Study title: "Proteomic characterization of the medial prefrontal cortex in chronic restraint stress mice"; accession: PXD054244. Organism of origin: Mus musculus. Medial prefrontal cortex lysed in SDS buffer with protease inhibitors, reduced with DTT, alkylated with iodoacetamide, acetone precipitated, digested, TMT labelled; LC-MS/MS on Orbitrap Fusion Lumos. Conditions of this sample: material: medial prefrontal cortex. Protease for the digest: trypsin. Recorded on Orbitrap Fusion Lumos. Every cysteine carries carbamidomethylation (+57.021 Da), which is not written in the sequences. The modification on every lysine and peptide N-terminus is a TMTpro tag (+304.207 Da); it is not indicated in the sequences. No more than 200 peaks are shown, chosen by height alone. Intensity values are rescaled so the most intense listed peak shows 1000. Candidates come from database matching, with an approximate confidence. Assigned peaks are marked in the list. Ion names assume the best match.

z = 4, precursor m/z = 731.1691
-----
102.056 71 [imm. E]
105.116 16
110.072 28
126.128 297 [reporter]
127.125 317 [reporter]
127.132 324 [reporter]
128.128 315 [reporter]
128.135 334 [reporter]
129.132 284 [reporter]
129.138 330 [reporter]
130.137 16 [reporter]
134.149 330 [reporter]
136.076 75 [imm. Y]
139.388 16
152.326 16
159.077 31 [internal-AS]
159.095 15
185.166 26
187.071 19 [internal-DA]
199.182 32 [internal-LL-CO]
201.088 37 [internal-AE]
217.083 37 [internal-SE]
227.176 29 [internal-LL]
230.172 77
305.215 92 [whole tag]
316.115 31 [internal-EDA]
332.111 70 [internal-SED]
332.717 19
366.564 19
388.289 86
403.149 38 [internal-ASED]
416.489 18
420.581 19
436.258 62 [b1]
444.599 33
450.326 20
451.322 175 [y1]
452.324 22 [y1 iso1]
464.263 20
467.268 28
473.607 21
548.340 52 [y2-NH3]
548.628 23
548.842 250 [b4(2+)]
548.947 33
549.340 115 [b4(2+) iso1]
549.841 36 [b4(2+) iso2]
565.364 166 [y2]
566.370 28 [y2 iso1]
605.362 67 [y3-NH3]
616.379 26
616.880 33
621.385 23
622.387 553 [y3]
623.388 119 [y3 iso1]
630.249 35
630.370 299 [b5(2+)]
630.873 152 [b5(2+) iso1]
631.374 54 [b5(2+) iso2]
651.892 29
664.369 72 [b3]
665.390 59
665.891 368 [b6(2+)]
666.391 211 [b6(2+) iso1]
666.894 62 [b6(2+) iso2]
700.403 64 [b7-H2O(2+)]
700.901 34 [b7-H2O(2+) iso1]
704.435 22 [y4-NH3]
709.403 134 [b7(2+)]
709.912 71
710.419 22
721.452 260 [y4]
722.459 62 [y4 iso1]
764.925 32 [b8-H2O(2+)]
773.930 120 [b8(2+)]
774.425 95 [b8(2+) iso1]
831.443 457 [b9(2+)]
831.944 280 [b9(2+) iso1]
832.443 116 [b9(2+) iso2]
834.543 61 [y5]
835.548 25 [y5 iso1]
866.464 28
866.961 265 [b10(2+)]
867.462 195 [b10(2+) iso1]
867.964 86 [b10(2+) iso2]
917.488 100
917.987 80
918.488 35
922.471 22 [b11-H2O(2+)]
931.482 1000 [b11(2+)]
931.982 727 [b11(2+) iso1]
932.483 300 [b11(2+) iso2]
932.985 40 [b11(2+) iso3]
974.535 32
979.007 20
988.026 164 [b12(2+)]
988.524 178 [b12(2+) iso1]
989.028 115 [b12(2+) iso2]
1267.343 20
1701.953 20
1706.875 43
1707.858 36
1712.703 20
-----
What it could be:
- MIDKYASEDAELLLVGNK (near certain, 99%)
Calculated mass: 2920.6401 Da | Explained intensity: 90% | Backbone bonds with an ion: 16 of 17 | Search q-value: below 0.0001 | Source protein: Ras-related protein Rab-12 (Rab12, P35283) | Location: 138-155 | Species: Mus musculus | Measured neutral mass: 2920.647 Da | Stretches of unproven order: I2-D3